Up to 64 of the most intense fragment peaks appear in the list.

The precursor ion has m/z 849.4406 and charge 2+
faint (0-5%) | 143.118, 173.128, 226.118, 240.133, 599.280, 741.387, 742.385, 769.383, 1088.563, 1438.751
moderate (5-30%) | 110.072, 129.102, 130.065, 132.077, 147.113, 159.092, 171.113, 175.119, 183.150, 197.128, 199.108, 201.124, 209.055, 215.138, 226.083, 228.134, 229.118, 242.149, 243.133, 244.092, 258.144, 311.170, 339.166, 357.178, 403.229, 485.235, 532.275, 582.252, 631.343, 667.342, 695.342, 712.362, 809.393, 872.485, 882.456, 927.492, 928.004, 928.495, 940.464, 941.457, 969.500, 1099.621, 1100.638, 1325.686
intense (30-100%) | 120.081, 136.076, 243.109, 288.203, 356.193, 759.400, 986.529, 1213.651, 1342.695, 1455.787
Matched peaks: 243.109 is b2, 288.203 is y2, 986.529 is y8, 1342.695 is y11, 759.400 is y6, 1213.651 is y10, 356.193 is b3, 1455.787 is y12, 226.083 is b2-NH3, 175.119 is y1, 872.485 is y7, 1099.621 is y9, 532.275 is y4, 712.362 is b6, 201.124 is int(VE-CO), 631.343 is y5, 485.235 is b4, 229.118 is int(VE), 403.229 is y3, 1325.686 is y11-NH3, 695.342 is b6-NH3, 243.133 is int(IE), 228.134 is int(NL), 244.092 is int(EN), 339.166 is b3-NH3, 242.149 is int(QI), 582.252 is b5-NH3, 357.178 is int(IEN), 969.500 is y8-NH3, 215.138 is int(IE-CO), 599.280 is b5, 741.387 is y6-H2O, 1438.751 is y12-NH3
First choice: NQIENLNIQVEDIR (confidence 0.99)
Monoisotopic mass: 1696.8744 Da; Precursor mass error: -4.6 ppm; Species: Homo sapiens; Measured neutral mass: 1696.867 Da; Order not shown by the fragments: N1-Q2

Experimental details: The sample under study is from Homo sapiens. Fragmentation | HCD.